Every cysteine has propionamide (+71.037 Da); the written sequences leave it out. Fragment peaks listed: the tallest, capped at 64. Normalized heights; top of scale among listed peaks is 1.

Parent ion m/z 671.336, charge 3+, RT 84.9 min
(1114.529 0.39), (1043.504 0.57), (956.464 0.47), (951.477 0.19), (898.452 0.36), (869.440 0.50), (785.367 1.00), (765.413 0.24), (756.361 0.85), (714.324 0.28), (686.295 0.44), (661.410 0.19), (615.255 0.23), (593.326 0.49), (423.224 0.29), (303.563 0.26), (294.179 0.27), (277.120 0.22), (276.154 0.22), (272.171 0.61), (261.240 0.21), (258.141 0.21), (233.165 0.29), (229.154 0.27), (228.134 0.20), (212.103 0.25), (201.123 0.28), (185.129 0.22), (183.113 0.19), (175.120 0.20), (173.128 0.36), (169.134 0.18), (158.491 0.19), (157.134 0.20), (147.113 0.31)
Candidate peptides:
1) VPSTEAEALASSLM(diox)GLFEK, 90%
Mods: dioxidation on M14
Elemental formula: C87H142N20O32S
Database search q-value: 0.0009
Source protein: Rab GDP dissociation inhibitor beta (GDI2, P50397)
Location: 119-137
Taxon: Bos taurus
Measured neutral mass: 2010.986 Da
Stretches of unproven order: V1-E7, G15-L16
Annotated peaks:
(1114.529 0.39) = y10, (1043.504 0.57) = y9, (956.464 0.47) = y8, (951.477 0.19) = b10-H2O, (898.452 0.36) = b9, (869.440 0.50) = y7, (785.367 1.00) = b8, (765.413 0.24) = ?, (756.361 0.85) = y6, (714.324 0.28) = b7, (686.295 0.44) = ?, (661.410 0.19) = ?, (615.255 0.23) = PSTEAE internal, (593.326 0.49) = y5, (423.224 0.29) = y3, (303.563 0.26) = ?, (294.179 0.27) = ?, (277.120 0.22) = LM(diox) internal, (276.154 0.22) = y2, (272.171 0.61) = ?, (261.240 0.21) = ?, (258.141 0.21) = y2-H2O, (233.165 0.29) = ?, (229.154 0.27) = ?, (228.134 0.20) = ?, (212.103 0.25) = ?, (201.123 0.28) = SL internal, (185.129 0.22) = AL internal, (183.113 0.19) = SL-H2O internal, (175.120 0.20) = ?, (173.128 0.36) = SL-CO internal, (169.134 0.18) = a2, (158.491 0.19) = ?, (157.134 0.20) = AL-CO internal, (147.113 0.31) = y1

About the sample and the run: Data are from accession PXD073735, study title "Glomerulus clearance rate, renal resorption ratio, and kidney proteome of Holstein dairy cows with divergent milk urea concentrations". The specimen is from Bos taurus. Recorded for this sample: strain: German Holstein; material: kidney cortex and medulla; medium: total mixed ration, 15% crude protein. Digestion of the proteins employed trypsin. The measurements were made on Q Exactive HF.